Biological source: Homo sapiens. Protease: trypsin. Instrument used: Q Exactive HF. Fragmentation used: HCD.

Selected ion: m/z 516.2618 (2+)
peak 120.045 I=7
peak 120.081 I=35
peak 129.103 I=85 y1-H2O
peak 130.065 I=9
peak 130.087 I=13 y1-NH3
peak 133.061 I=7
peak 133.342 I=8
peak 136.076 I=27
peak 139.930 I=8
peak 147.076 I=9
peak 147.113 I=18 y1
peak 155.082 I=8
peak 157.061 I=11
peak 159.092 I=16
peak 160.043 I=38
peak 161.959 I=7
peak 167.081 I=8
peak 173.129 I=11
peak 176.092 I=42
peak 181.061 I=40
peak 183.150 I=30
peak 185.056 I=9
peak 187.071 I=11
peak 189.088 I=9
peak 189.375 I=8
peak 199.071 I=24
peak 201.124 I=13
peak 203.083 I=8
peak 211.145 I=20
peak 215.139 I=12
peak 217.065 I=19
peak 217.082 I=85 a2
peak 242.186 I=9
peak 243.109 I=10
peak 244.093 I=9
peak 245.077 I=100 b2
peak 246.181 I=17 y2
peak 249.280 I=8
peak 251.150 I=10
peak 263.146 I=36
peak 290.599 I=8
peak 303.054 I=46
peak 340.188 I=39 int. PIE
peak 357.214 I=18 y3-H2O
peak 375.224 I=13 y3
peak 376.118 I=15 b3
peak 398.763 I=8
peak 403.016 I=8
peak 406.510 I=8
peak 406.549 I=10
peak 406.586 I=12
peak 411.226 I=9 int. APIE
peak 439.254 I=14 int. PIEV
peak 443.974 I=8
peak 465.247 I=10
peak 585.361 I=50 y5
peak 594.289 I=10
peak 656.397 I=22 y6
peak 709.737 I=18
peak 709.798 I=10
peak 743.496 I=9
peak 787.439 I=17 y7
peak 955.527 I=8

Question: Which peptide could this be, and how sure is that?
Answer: DEMAPIEVK [confident]

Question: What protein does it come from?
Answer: 3-ketoacyl-CoA thiolase, mitochondrial (ACAA2, P42765), residues 201 to 209.